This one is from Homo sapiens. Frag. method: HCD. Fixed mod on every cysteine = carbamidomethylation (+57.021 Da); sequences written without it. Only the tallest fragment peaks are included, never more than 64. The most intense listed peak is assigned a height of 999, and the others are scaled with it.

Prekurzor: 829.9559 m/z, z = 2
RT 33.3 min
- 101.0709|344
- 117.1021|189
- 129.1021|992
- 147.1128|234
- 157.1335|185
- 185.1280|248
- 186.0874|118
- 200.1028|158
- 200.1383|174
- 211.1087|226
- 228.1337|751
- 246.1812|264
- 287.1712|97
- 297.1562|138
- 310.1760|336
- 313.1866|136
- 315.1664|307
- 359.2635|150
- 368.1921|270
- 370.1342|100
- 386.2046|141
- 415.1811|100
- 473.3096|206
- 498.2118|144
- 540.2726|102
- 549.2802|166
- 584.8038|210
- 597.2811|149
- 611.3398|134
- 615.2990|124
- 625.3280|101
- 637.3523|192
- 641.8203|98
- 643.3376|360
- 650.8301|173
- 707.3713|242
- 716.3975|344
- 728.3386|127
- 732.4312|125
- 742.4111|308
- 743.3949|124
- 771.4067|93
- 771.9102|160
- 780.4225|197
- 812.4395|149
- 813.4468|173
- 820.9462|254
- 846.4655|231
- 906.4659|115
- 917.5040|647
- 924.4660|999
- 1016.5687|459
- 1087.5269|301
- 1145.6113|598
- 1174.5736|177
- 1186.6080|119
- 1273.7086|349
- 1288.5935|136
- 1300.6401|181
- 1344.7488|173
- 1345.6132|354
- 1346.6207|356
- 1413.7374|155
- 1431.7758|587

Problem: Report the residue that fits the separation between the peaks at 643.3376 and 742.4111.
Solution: The two peaks differ by 99.0735; this matches valine (V), residue mass 99.0684.

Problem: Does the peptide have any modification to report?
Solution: No, none to report.

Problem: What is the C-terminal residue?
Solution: That is lysine (K).

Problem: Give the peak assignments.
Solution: 147.1128 y1, 246.1812 y2, 359.2635 y3, 473.3096 y4, 732.4312 y7, 846.4655 y8, 917.5040 y9, 1016.5687 y10, 1145.6113 y11, 1273.7086 y12, 637.3523 y12^2, 1344.7488 y13, 1431.7758 y14, 716.3975 y14^2, 780.4225 y15^2, 228.1337 b2, 315.1664 b3, 386.2046 b4, 643.3376 b6, 742.4111 b7, 813.4468 b8, 1186.6080 b12, 1300.6401 b13, 650.8301 b13^2, 1413.7374 b14, 707.3713 b14^2, 129.1021 y1-18, 771.4067 y15-18^2, 771.9102 y15-17^2, 211.1087 b2-17, 297.1562 b3-18, 368.1921 b4-18, 625.3280 b6-18, 549.2802 b11-18^2, 584.8038 b12-18^2, 641.8203 b13-18^2, 200.1383 a2, 287.1712 a3, 820.9462 prec-18^2, 186.0874 int. AN, 101.0709 imm Q

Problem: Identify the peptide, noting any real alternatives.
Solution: VQSAKEVANSTANLVK (almost certain)